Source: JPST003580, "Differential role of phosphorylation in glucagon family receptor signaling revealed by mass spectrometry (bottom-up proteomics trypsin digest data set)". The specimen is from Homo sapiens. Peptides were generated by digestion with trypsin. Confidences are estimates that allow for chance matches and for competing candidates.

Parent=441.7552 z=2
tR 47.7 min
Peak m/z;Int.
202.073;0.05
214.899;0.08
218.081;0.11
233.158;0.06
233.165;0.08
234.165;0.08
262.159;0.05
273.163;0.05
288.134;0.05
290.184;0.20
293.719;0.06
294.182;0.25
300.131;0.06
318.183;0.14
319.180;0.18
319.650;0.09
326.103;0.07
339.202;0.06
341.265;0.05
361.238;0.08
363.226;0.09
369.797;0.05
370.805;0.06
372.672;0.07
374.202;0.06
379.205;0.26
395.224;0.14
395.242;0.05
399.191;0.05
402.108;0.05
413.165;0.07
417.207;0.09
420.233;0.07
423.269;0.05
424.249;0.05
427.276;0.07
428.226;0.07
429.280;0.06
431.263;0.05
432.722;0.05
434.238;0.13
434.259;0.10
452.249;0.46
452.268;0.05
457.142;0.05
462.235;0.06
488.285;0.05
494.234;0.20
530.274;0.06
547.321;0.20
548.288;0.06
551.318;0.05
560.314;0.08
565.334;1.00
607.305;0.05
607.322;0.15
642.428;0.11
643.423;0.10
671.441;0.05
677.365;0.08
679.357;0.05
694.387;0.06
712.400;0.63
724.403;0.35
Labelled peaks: 290.184 is a2, 294.182 is y2, 318.183 is b2, 395.224 is y3, 431.263 is b3, 434.238 is y4-H2O, 452.249 is y4, 488.285 is b4, 547.321 is y5-H2O, 565.334 is y5, 694.387 is y6-H2O, 712.400 is y6
Assignment: [Carbamidomethyl]-IFIGTFK
How sure: very likely, 85%
PTMs: carbamidomethylation on the N-terminus; Elemental formula: C44H67N9O10; Monoisotopic mass: 881.5011 Da; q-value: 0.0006; Neutral mass: 881.496 Da; Order taken from the database: F6-K7